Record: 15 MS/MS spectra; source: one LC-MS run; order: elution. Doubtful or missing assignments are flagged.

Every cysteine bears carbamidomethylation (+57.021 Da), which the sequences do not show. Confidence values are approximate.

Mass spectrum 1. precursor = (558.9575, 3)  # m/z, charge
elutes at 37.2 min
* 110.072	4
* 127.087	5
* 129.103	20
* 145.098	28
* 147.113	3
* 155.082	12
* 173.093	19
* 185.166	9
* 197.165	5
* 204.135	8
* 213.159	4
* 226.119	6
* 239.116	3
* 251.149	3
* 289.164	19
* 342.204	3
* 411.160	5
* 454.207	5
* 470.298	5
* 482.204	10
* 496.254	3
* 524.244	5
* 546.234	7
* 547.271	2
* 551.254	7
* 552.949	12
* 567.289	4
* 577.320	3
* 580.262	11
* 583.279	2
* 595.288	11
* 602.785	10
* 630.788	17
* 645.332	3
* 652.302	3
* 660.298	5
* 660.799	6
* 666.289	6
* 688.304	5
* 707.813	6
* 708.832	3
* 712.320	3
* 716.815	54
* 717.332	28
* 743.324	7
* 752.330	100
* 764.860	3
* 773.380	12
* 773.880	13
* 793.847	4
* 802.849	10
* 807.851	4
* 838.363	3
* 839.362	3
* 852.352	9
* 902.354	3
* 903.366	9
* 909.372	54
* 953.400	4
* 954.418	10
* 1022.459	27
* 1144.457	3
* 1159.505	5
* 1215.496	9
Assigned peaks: 147.113 y1 +K, 204.135 y2 +G, 583.279 y5 +YSE, 712.320 y6 +E, 954.418 y8 +NQ, 546.234 y9^2 +H, 602.785 y10^2 +L, 660.298 y11^2 +D, 773.380 y13^2 +II, 470.298 b4, 129.103 y1-H2O, 764.860 y13-NH3^2, 552.949 precursor-NH3^3, 110.072 Imm-H, 660.799 y11^2+i, 773.880 y13^2+i
Match: KIIDLHNQEYSEGK isolated at M+1 [fairly high]
Elemental formula: C73H116N20O25 | Monoisotopic mass: 1672.8420 Da | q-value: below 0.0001

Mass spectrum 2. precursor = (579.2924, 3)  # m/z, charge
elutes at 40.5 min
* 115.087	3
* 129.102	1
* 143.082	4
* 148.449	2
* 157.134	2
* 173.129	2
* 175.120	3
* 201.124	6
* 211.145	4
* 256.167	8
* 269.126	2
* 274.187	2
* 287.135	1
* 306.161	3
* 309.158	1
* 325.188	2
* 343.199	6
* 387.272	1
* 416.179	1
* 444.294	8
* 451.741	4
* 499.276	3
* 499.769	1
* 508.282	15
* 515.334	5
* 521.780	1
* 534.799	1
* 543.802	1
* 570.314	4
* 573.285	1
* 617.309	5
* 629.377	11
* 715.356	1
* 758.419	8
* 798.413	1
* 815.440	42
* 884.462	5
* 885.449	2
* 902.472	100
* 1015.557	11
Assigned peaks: 175.120 y1 +R, 306.161 y2 +M, 617.309 y5 +PVD, 309.158 y5^2, 715.356 b13^2, 573.285 precursor-NH3^3
Match: KGTLDKETNMPVDMR isolated at M+1 [low]

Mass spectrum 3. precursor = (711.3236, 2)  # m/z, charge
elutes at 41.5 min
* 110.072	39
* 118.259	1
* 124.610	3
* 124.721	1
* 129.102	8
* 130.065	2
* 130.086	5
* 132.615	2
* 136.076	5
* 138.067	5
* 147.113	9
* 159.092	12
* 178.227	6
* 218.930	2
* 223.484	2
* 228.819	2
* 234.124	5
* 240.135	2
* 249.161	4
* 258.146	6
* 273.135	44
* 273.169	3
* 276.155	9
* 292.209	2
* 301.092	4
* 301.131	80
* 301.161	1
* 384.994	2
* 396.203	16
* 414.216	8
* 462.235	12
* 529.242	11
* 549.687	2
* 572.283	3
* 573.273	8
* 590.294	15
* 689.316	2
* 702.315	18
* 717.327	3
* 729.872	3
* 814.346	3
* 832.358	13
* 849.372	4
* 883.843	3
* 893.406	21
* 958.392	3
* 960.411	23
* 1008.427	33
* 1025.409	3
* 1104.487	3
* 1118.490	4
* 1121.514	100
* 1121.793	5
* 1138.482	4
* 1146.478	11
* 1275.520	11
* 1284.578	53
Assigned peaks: 147.113 y1 +K, 276.155 y2 +E, 462.235 y3 +W, 590.294 y4 +Q, 893.406 y7 +STD, 1008.427 y8 +D, 1121.514 y9 +L, 1284.578 y10 +Y, 301.131 b2 +HY, 414.216 b3 +L, 529.242 b4 +D, 717.327 b6 +ST, 832.358 b7 +D, 960.411 b8 +Q, 1146.478 b9 +W, 1275.520 b10 +E, 129.102 y1-H2O, 130.086 y1-NH3, 258.146 y2-H2O, 572.283 y4-H2O, 573.273 y4-NH3, 1104.487 y9-NH3, 396.203 b3-H2O, 814.346 b7-H2O, 273.135 a2, 1118.490 a9, 702.315 precursor-H2O^2, 110.072 Imm-H, 136.076 Imm-Y, 159.092 Imm-W
Match: HYLDSTDQWEK [high]
Elemental formula: C63H88N16O22 | Monoisotopic mass: 1420.6259 Da | Precursor mass error: +4.7 ppm | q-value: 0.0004

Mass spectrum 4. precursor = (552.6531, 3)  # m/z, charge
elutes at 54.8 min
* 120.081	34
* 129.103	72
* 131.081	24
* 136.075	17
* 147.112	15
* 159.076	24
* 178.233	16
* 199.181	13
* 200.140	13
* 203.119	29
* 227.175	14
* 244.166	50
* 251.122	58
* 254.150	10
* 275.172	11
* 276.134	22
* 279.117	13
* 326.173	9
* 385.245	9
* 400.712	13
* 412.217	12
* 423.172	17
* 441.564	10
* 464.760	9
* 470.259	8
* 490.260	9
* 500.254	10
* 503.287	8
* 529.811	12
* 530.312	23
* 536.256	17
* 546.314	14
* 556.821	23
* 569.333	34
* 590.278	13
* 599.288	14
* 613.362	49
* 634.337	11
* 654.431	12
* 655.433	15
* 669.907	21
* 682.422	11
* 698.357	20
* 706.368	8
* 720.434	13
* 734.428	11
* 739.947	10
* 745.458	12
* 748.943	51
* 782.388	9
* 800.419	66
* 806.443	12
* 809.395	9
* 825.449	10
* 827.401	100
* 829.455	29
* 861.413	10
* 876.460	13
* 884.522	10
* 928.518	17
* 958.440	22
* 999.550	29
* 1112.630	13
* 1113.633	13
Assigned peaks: 147.112 y1 +K, 275.172 y2 +Q, 590.278 y5 +DAE, 800.419 y7 +PL, 400.712 y7^2, 928.518 y8 +K, 464.760 y8^2, 999.550 y9 +A, 1112.630 y10 +I, 556.821 y10^2, 613.362 y11^2 +I, 669.907 y12^2 +I, 720.434 y13^2 +T, 748.943 y14^2 +G, 159.076 b2 +GT, 129.103 y1-H2O, 739.947 y14-H2O^2, 412.217 b5-H2O, 131.081 a2, 546.314 precursor-H2O^3, 326.173 internal PLD, 385.245 internal GTII, 1113.633 y10+i
Match: GTGTIIIAKPLDAEQK isolated at M+1 [high]
Elemental formula: C73H127N19O24 | Monoisotopic mass: 1653.9301 Da | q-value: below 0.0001

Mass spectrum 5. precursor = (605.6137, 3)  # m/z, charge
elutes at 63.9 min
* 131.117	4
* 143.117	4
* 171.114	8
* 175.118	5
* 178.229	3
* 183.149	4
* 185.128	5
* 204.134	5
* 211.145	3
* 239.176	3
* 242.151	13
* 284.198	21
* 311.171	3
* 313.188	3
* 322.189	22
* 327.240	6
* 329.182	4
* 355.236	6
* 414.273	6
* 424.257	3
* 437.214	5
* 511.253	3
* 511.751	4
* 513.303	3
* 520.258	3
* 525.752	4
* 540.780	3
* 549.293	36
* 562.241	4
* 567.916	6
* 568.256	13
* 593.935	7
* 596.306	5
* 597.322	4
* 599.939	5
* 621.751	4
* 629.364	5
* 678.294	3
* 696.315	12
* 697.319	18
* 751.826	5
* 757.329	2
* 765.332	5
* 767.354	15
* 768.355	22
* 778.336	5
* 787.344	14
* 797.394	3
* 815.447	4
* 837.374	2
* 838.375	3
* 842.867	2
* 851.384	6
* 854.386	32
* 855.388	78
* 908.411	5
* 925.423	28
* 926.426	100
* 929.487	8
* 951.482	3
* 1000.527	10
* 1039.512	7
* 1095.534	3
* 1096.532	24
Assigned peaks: 175.118 y1 +R, 765.332 y7, 621.751 y12^2, 678.294 y13^2 +L, 751.826 y14^2 +F, 787.344 y15^2 +A, 851.384 y16^2 +Q, 567.916 y16^3, 242.151 b2 +LQ, 313.188 b3 +A, 562.241 y5-H2O, 778.336 y15-H2O^2, 842.867 y16-NH3^2, 599.939 precursor-NH3^3, 568.256 y16^3+i
Match: LQAFLGVPGEGQGCTSR with a calcium ion in place of two protons (+37.947 Da); the site is not settled [low]

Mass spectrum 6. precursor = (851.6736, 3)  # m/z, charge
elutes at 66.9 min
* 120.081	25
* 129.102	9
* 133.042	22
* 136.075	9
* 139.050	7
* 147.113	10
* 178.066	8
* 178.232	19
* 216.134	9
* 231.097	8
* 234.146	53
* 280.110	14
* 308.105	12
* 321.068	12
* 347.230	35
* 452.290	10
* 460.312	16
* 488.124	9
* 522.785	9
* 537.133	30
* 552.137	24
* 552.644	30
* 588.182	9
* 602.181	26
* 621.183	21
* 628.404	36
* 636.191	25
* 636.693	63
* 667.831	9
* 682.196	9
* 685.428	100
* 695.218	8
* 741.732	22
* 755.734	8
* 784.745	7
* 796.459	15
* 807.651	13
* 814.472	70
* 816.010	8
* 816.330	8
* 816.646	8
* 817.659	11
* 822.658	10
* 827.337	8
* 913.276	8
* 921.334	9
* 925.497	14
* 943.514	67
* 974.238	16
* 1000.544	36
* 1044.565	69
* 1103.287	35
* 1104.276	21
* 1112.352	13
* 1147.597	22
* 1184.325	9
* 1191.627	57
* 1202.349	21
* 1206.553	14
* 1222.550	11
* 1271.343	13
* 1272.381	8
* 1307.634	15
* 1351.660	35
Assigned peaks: 147.113 y1 +K, 234.146 y2 +S, 347.230 y3 +I, 460.312 y4 +L, 628.404 y6 +PA, 685.428 y7 +G, 814.472 y8 +E, 943.514 y9 +E, 1044.565 y10 +T, 522.785 y10^2, 1191.627 y11 +F, 1351.660 y12 +C, 321.068 b2 +CC, 974.238 b7, 1103.287 b8 +E, 1202.349 b9 +V, 129.102 y1-H2O, 216.134 y2-H2O, 796.459 y8-H2O, 925.497 y9-H2O, 667.831 y12-NH3^2, 1184.325 b9-H2O, 133.042 a1, 231.097 internal TE, 120.081 Imm-F
Match: CCQSQEQEVCFTEEGPALISK with an iron(III) ion in place of three protons (+52.911 Da); the site is not settled [fairly high]

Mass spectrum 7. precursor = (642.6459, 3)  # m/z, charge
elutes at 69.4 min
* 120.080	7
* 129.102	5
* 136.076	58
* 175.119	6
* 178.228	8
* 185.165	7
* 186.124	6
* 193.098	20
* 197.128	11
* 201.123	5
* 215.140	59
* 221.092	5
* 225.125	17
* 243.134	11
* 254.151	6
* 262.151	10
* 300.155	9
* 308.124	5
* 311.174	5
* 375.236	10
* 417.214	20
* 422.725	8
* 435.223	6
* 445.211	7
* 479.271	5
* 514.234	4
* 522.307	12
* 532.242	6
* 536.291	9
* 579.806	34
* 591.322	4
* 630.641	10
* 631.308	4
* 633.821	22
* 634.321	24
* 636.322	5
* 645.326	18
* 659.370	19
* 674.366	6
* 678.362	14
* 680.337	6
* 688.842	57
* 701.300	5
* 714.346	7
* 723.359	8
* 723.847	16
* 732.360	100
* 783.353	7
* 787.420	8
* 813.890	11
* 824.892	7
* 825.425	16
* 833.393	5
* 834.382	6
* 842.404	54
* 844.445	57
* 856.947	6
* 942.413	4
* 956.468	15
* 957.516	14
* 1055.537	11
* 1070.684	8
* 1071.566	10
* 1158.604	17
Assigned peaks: 175.119 y1 +R, 262.151 y2 +S, 375.236 y3 +I, 522.307 y4 +F, 659.370 y5 +H, 787.420 y6 +Q, 844.445 y7 +G, 422.725 y7^2, 957.516 y8 +I, 479.271 y8^2, 1071.566 y9 +N, 536.291 y9^2, 1158.604 y10 +S, 579.806 y10^2, 645.326 y11^2 +M, 688.842 y12^2 +S, 732.360 y13^2 +S, 813.890 y14^2 +Y, 842.404 y15^2 +G, 243.134 b2 +EL, 300.155 b3 +G, 636.322 y11-H2O^2, 680.337 y12-NH3^2, 723.359 y13-H2O^2, 723.847 y13-NH3^2, 833.393 y15-H2O^2, 225.125 b2-H2O, 445.211 b4-H2O, 532.242 b5-H2O, 215.140 a2, 193.098 internal GY-CO, 201.123 internal IS, 221.092 internal GY, 308.124 internal GYS, 120.080 Imm-F, 136.076 Imm-Y
Match: ELGYSSMSNIGQHFISR [high]
Elemental formula: C83H128N24O27S | Monoisotopic mass: 1924.9101 Da | Precursor mass error: +3.0 ppm | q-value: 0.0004

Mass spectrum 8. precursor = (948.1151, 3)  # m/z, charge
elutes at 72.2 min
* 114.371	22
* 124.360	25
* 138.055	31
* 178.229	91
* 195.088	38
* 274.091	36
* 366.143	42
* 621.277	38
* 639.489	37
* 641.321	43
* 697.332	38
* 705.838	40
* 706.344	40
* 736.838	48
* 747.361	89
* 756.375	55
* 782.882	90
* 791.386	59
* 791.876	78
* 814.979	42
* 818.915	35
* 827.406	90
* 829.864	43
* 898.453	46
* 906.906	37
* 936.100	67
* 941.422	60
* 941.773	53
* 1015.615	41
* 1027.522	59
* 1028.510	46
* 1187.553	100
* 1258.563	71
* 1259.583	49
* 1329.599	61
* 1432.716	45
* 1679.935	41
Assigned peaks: 898.453 y8, 1027.522 y9 +E, 1187.553 y10 +C, 1258.563 y11 +A, 1329.599 y12 +A, 791.386 b14^2, 906.906 b16^2 +AC, 621.277 y11-NH3^2, 827.406 y15-H2O^2, 747.361 b13-NH3^2, 941.422 precursor-NH3^3
Match: KDSNHLSQEELQTAACEAGVDFVYK isolated at M+3 [low]

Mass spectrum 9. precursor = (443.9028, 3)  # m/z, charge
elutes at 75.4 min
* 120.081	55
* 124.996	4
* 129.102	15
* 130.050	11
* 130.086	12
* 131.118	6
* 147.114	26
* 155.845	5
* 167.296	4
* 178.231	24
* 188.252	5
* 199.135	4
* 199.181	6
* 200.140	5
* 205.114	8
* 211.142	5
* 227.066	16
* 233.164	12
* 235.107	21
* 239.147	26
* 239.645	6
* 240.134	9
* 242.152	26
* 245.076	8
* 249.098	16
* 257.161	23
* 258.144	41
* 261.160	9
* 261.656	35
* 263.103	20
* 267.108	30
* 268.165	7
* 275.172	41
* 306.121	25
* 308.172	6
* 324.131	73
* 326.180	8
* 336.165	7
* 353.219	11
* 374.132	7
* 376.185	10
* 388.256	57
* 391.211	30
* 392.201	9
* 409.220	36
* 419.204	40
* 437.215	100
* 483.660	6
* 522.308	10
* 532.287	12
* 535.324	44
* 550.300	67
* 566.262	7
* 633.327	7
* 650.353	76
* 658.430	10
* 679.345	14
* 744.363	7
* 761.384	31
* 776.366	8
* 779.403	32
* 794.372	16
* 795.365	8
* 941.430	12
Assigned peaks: 147.114 y1 +K, 275.172 y2 +Q, 388.256 y3 +L, 535.324 y4 +F, 268.165 y4^2, 650.353 y5 +D, 779.403 y6 +E, 267.108 b2 +EH, 324.131 b3 +G, 437.215 b4 +L, 550.300 b5 +L, 679.345 b6 +E, 794.372 b7 +D, 941.430 b8 +F, 129.102 y1-H2O, 130.086 y1-NH3, 257.161 y2-H2O, 258.144 y2-NH3, 633.327 y5-NH3, 761.384 y6-H2O, 249.098 b2-H2O, 306.121 b3-H2O, 419.204 b4-H2O, 532.287 b5-H2O, 776.366 b7-H2O, 409.220 a4, 522.308 a5, 227.066 internal ED-H2O, 233.164 internal FL-CO, 235.107 internal DF-CO, 242.152 internal LQ, 245.076 internal ED, 261.160 internal FL, 263.103 internal DF, 308.172 internal HGL, 376.185 internal DFL, 120.081 Imm-F
Match: EHGLLEDFLQK isolated at M+1 [high]
Elemental formula: C60H93N15O19 | Monoisotopic mass: 1327.6772 Da | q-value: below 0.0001

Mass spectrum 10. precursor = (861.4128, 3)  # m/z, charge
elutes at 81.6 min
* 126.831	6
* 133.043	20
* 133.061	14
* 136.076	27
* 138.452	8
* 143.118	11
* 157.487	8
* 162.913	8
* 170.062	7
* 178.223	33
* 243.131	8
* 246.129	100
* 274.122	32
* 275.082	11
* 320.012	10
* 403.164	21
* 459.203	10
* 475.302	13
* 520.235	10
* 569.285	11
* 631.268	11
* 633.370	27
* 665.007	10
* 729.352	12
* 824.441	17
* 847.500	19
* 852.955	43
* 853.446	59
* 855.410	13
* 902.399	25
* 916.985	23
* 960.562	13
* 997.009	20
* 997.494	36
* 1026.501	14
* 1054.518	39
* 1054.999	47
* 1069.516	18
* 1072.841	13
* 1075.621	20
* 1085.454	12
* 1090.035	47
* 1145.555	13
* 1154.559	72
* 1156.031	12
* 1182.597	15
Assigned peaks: 475.302 y4, 633.370 y6 +SA, 847.500 y8 +TI, 1075.621 y10 +DL, 824.441 y15^2, 916.985 y17^2 +GQ, 997.009 y18^2 +C, 1054.518 y19^2 +D, 1090.035 y20^2 +A, 1154.559 y21^2 +E, 274.122 b2 +CI, 403.164 b3 +E, 1145.555 y21-H2O^2, 133.043 a1, 246.129 a2, 855.410 precursor-NH3^3, 459.203 internal QMQA
Match: CIEADCGQMQAELDLTISAATRK isolated at M+1 [fairly high]
Elemental formula: C104H177N31O39S3 | Monoisotopic mass: 2580.1982 Da | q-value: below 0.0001

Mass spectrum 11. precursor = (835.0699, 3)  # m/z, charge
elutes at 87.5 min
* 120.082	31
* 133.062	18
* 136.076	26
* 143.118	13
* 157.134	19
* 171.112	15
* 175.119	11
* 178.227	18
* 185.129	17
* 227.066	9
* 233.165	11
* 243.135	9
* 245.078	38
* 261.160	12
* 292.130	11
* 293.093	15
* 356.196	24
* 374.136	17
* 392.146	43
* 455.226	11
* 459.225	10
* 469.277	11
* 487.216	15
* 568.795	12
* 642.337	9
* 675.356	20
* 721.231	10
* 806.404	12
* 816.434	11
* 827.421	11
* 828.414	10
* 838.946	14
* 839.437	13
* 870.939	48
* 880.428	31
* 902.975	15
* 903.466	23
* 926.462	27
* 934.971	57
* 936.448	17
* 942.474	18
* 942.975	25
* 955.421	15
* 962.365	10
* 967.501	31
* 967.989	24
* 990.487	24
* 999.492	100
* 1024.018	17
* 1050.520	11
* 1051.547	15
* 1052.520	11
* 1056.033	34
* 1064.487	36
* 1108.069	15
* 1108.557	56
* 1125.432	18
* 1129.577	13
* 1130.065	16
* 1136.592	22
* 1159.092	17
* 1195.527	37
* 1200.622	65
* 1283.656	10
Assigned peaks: 880.428 y8, 1136.592 y11 +GAK, 568.795 y11^2, 1283.656 y12 +F, 642.337 y12^2, 827.421 y15^2 +EQL, 870.939 y16^2 +S, 934.971 y17^2 +Q, 999.492 y18^2 +E, 1056.033 y19^2 +L, 1129.577 y20^2 +F, 245.078 b2 +ED, 392.146 b3 +F, 816.434 y8-CH4SO, 838.946 y16-CH4SO^2, 902.975 y17-CH4SO^2, 926.462 y17-NH3^2, 990.487 y18-H2O^2, 227.066 b2-H2O, 374.136 b3-H2O, 487.216 b4-H2O, 120.082 Imm-F
Match: EDFLEQSEQLFGAKPMSLTGM[+15.9949]K isolated at M+1 [low]; or EDFLEQSEQLFGAKPM[+15.9949]SLTGMK isolated at M+1 [low]
The site of the modification is ambiguous.

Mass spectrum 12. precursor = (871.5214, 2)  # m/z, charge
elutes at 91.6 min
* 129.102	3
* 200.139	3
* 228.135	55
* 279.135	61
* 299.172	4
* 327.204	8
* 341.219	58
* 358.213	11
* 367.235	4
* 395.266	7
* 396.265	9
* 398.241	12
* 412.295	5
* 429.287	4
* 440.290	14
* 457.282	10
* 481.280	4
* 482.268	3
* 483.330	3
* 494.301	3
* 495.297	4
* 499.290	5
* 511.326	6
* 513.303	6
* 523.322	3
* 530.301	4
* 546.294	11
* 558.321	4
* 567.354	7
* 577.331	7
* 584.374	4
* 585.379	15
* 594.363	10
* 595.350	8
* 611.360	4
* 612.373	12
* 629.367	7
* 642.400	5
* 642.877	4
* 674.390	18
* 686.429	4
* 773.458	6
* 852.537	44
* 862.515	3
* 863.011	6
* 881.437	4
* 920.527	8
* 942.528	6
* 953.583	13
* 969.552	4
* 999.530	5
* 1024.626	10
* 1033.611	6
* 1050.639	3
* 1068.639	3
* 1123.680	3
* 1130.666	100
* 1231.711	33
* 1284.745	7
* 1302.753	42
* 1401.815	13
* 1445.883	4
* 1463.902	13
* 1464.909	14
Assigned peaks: 279.135 y2 +PY, 546.294 y5 +PGI, 674.390 y6 +K, 773.458 y7 +V, 920.527 y8 +F, 1033.611 y9 +L, 1130.666 y10 +P, 1231.711 y11 +T, 1302.753 y12 +A, 1401.815 y13 +V, 228.135 b2 +LN, 341.219 b3 +L, 440.290 b4 +V, 511.326 b5 +A, 612.373 b6 +T, 1068.639 b10, 1463.902 b14, 1284.745 y12-H2O, 642.877 y12-H2O^2, 494.301 b5-NH3, 594.363 b6-H2O, 595.350 b6-NH3, 1050.639 b10-H2O, 1445.883 b14-H2O, 200.139 a2, 412.295 a4, 483.330 a5, 584.374 a6, 862.515 precursor-H2O^2, 863.011 precursor-NH3^2, 327.204 internal NLV, 358.213 internal PLF, 396.265 internal KPGI, 398.241 internal NLVA, 457.282 internal PLFV, 585.379 internal PLFVK, 1464.909 b14+i
Match: LNLVATPLFVKPGIPY [high]
Elemental formula: C86H136N18O20 | Monoisotopic mass: 1741.0178 Da | Precursor mass error: +6.0 ppm | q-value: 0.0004

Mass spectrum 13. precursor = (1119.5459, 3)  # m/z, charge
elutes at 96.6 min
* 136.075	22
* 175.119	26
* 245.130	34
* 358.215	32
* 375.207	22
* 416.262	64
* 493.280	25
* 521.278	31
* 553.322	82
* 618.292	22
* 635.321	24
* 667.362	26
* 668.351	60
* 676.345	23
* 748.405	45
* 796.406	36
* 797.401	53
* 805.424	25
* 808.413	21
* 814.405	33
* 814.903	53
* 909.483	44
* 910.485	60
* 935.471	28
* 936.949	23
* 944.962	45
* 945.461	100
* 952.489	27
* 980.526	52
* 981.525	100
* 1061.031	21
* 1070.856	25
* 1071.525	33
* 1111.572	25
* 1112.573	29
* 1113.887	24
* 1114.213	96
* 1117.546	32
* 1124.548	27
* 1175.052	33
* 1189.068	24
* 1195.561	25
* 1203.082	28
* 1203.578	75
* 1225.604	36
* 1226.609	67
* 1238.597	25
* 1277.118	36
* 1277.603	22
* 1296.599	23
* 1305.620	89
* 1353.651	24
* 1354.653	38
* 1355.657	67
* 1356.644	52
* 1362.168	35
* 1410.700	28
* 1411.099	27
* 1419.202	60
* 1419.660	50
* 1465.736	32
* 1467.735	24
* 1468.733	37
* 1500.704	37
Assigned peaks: 175.119 y1 +R, 416.262 y4 +GLA, 553.322 y5 +H, 668.351 y6 +N[+0.9840], 797.401 y7 +E, 910.485 y8 +L, 981.525 y9 +A, 1112.573 y10 +M, 1226.609 y11 +N, 1355.657 y12 +E, 1468.733 y13 +L, 808.413 y14^2 +F, 1117.546 y19^2, 1203.082 y21^2 +GN, 245.130 b2 +FP, 358.215 b3 +L, 521.278 b4 +Y, 635.321 b5 +N, 748.405 b6 +L, 805.424 b7 +G, 952.489 b8 +F, 1296.599 y23-NH3^2, 618.292 b5-NH3, 935.471 b8-NH3, 1113.887 precursor-NH3^3, 375.207 internal NFL, 136.075 Imm-Y, 1203.578 y21^2+i
Match: FPLYNLGFGNNLNYNFLENMALEN[+0.9840]HGLAR [fairly high]; or FPLYNLGFGNNLNYNFLEN[+0.9840]MALENHGLAR [very low]
The site of the modification is ambiguous.
Elemental formula: C153H222N40O44S | Monoisotopic mass: 3355.6084 Da | Precursor mass error: +2.2 ppm | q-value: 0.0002

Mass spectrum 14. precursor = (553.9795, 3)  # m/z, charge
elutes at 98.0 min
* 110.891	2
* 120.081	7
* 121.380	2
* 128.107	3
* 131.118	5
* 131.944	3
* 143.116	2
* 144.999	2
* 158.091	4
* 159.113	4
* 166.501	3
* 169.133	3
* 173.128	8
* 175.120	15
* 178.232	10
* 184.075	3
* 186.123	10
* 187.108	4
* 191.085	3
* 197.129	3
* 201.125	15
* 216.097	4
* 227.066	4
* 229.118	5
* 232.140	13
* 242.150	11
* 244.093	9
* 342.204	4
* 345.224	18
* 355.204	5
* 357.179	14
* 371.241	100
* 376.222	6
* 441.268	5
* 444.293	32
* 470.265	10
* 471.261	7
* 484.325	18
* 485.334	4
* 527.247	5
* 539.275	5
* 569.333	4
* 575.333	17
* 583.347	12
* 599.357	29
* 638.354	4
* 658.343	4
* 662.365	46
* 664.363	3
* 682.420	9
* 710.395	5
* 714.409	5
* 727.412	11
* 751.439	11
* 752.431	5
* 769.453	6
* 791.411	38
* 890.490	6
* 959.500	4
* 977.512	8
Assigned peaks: 175.120 y1 +R, 232.140 y2 +G, 345.224 y3 +I, 444.293 y4 +V, 575.333 y5 +M, 662.365 y6 +S, 791.411 y7 +E, 890.490 y8 +V, 977.512 y9 +S, 242.150 b2 +LQ, 357.179 b3 +D, 470.265 b4 +I, 583.347 b5 +L, 682.420 b6 +V, 769.453 b7 +S, 158.091 y1-NH3, 959.500 y9-H2O, 751.439 b7-H2O, 752.431 b7-NH3, 159.113 internal VS-CO, 187.108 internal VS, 201.125 internal DI-CO, 216.097 internal QD-CO, 229.118 internal DI, 244.093 internal QD, 342.204 internal DIL
Match: LQDILVSVESMVIGR isolated at M+1 [high]
Elemental formula: C72H127N19O23S | Monoisotopic mass: 1657.9073 Da | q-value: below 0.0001

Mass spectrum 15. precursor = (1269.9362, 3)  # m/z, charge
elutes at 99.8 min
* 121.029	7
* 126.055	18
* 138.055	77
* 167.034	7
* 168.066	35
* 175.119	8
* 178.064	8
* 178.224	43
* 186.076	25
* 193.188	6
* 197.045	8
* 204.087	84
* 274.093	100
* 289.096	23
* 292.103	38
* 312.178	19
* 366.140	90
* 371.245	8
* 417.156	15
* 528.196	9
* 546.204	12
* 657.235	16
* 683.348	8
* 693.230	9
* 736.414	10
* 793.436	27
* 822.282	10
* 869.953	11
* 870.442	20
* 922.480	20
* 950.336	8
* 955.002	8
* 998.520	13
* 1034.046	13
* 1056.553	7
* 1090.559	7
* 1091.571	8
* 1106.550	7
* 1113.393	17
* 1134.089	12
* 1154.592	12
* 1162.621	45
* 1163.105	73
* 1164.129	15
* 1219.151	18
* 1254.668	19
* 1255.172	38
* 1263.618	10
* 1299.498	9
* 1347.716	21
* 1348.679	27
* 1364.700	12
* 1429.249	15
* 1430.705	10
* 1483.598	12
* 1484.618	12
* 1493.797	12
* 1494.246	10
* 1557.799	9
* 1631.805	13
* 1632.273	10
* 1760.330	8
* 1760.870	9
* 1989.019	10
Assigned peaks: 175.119 y1 +R, 312.178 y2 +H, 736.414 y6, 793.436 y7 +G, 922.480 y8 +E, 1364.700 y12, 869.953 y15^2 +NLF, 955.002 y17^2 +GI, 998.520 y18^2 +S, 1034.046 y19^2 +A, 1090.559 y20^2 +L, 1134.089 y21^2 +S, 1162.621 y22^2 +G, 1219.151 y23^2 +I, 1254.668 y24^2 +A, 1347.716 y25^2 +W, 1429.249 y26^2 +Y, 1557.799 y28^2 +EQ, 289.096 b2 +CQ, 417.156 b3 +Q, 546.204 b4 +E, 693.230 b5 +M[+15.9949], 822.282 b6 +E, 950.336 b7 +Q, 1113.393 b8 +Y, 1299.498 b9 +W, 1483.598 b11 +AI, 528.196 b4-H2O, 1263.618 precursor-H2O^3, 1255.172 y24^2+i
Match: CQQEM[+15.9949]EQYWAIGSLASGINLFTNNLEGPVLDHR isolated at M+1 [high]
Elemental formula: C165H252N46O54S2 | Monoisotopic mass: 3805.7828 Da | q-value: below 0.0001

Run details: Digested with trypsin. Spectra from Orbitrap Fusion Lumos, fragmentation method HCD.